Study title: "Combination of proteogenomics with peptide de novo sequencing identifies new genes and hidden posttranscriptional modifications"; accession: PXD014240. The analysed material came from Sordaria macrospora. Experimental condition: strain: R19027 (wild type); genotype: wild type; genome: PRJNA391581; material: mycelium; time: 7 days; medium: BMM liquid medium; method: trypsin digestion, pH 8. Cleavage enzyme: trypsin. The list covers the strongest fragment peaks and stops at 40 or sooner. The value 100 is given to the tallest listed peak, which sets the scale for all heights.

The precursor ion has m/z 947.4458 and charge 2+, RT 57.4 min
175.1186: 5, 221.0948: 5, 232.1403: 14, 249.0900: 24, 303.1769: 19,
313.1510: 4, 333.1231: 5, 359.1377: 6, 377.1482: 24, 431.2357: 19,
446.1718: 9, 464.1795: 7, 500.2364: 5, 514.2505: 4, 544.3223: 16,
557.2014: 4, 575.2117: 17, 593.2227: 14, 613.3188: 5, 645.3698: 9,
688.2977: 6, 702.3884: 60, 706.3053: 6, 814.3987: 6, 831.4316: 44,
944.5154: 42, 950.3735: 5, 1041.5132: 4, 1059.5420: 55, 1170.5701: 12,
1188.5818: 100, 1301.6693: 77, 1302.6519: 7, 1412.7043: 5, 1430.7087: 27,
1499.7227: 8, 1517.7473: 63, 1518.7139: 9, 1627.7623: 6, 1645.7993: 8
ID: M[Oxidation]TQSEIEDLEGTLQAGR - 99%
Formula: C76H128N22O32S; Calculated monoisotopic mass: 1892.8786 Da; Cleavages seen: 15 of 16; Residues the ladder does not order: M1-T2
Fragment annotation: 175.1186 is y1; 232.1403 is y2; 303.1769 is y3; 431.2357 is y4; 544.3223 is y5; 645.3698 is y6; 702.3884 is y7; 831.4316 is y8; 944.5154 is y9; 1059.5420 is y10; 1188.5818 is y11; 1301.6693 is y12; 1430.7087 is y13; 1517.7473 is y14; 1645.7993 is y15; 249.0900 is b2; 377.1482 is b3; 464.1795 is b4; 593.2227 is b5; 706.3053 is b6; 950.3735 is b8; 814.3987 is y8-NH3; 1170.5701 is y11-H2O; 1412.7043 is y13-H2O; 1499.7227 is y14-H2O; 313.1510 is b3-CH4SO; 359.1377 is b3-H2O; 446.1718 is b4-H2O; 575.2117 is b5-H2O; 688.2977 is b6-H2O; 221.0948 is a2